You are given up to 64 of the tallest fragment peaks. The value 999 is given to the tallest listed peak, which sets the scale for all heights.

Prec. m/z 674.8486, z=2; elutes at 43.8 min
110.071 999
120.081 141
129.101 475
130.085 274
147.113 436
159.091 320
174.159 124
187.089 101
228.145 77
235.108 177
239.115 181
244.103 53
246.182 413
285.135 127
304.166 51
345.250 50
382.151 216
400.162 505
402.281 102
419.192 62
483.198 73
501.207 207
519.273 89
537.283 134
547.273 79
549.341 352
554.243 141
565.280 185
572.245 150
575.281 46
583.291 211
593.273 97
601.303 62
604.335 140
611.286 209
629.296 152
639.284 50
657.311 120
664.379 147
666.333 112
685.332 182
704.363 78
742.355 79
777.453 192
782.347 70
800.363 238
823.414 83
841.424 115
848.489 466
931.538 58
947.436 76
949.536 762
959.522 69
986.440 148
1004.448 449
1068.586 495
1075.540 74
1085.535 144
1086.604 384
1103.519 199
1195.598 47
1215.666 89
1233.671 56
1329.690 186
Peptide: DFHTAIDFGVVK, confident
Modified residues: none | Error: +0.3 ppm | Matched intensity: 72% | Backbone bonds with an ion: 11 of 11 | Stretches of unproven order: none
Ion assignments:
- H immonium, 110.07
- F immonium, 120.08
- y1-H2O, 129.10
- y1-NH3, 130.09
- y1, 147.11
- a2, 235.11
- internal HT, 239.12
- y2, 246.18
- internal FH, 285.14
- internal FGV, 304.17
- y3, 345.25
- b3-H2O, 382.15
- b3, 400.16
- internal DFGV, 419.19
- b4-H2O, 483.20
- b4, 501.21
- y5, 549.34
- b5-H2O, 554.24
- b5, 572.25
- prec-NH3++, 666.33
- b6, 685.33
- y7, 777.45
- b7-H2O, 782.35
- b7, 800.36
- y8, 848.49
- b8, 947.44
- y9, 949.54
- b9-H2O, 986.44
- b9, 1004.45
- y10-H2O, 1068.59
- y10, 1086.60
- b10, 1103.52
- y11-H2O, 1215.67
- y11, 1233.67

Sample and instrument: Protease: trypsin.